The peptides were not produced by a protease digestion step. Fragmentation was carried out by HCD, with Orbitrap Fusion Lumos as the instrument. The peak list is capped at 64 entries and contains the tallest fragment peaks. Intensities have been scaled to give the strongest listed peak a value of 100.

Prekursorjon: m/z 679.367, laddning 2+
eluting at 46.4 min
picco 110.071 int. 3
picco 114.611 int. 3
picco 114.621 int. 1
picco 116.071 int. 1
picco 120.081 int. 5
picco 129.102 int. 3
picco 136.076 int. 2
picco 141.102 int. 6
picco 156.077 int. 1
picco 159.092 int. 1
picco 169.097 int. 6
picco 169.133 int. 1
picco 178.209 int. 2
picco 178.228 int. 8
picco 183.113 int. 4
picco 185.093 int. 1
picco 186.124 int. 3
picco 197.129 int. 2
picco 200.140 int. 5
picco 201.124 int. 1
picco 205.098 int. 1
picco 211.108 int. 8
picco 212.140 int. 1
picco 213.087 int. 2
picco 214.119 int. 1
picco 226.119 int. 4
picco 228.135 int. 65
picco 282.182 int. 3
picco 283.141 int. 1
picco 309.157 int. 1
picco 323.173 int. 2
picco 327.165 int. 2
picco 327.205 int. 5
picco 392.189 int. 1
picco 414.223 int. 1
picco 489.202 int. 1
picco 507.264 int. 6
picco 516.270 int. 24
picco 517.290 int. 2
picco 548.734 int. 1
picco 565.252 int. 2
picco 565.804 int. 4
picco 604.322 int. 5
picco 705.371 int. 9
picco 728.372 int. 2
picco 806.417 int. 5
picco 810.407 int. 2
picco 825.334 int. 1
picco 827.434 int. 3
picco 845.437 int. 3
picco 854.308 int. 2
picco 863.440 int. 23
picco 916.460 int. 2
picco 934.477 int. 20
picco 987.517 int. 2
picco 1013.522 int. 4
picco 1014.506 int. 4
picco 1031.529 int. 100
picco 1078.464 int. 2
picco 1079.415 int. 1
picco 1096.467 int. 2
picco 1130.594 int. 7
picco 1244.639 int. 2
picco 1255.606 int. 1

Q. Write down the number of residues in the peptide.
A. Peptide length = 13 residues.

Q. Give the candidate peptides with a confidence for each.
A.
1) INVPAGTTSGRVW, probability 99%

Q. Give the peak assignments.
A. 141.10 -> internal PA-CO | 159.09 -> imm(W) | 169.10 -> internal PA | 169.13 -> internal VP-CO | 186.12 -> internal NV-CO | 197.13 -> internal VP | 200.14 -> a2 | 205.10 -> y1 | 211.11 -> b2-NH3 | 214.12 -> internal NV | 226.12 -> internal PAG | 228.14 -> b2 | 327.17 -> internal PAGT | 327.21 -> b3 | 507.26 -> y10-H2O^2 | 516.27 -> y10^2 | 517.29 -> y4 | 565.80 -> y11^2 | 604.32 -> y5 | 705.37 -> y6 | 806.42 -> y7 | 845.44 -> y8-H2O | 863.44 -> y8 | 916.46 -> y9-H2O | 934.48 -> y9 | 1013.52 -> y10-H2O | 1014.51 -> y10-NH3 | 1031.53 -> y10 | 1130.59 -> y11 | 1244.64 -> y12

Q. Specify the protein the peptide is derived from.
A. Thaumatin-like protein (LOC123450983, A0A8I7B6N5, Hordeum vulgare), residues 81 to 93 (other genes whose proteins hold it: 1).

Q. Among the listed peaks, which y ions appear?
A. y1, y4, y5, y6, y7, y8, y9, y10, y11 and y12.

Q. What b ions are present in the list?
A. b2 and b3.

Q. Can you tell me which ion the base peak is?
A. m/z 1031.529, ion y10, the last 10 residues (PAGTTSGRVW), charge 1+.